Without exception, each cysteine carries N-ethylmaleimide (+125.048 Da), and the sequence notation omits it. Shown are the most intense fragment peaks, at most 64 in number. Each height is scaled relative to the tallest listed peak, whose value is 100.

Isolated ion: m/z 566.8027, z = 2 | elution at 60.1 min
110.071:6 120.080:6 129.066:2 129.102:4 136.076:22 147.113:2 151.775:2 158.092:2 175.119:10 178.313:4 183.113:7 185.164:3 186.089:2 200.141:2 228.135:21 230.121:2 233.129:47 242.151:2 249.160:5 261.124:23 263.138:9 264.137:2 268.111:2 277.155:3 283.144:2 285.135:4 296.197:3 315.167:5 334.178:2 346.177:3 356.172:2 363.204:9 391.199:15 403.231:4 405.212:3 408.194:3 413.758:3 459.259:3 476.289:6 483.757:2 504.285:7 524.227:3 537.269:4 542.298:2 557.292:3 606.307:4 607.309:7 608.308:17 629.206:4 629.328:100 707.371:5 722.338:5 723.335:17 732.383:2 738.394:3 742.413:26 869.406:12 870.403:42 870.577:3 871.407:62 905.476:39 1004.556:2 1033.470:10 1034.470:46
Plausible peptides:
1) GAVYIPELDR: high
Elemental formula: C51H81N13O16; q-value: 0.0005
Labelled peaks:
ion	m/z
b2	129.066
imm(Y)	136.076
y1-NH3	158.092
y1	175.119
a3	200.141
b3	228.135
y5++	315.167
AVY internal	334.178
a4	363.204
b4	391.199
y3	403.231
a5	476.289
b5	504.285
y5	629.328
y6	742.413
y7	905.476

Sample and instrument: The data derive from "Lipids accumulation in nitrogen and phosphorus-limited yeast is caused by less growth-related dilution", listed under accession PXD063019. The study covers Yarrowia lipolytica and Rhodotorula toruloides. Peptides were generated by digestion with trypsin. These are HCD spectra.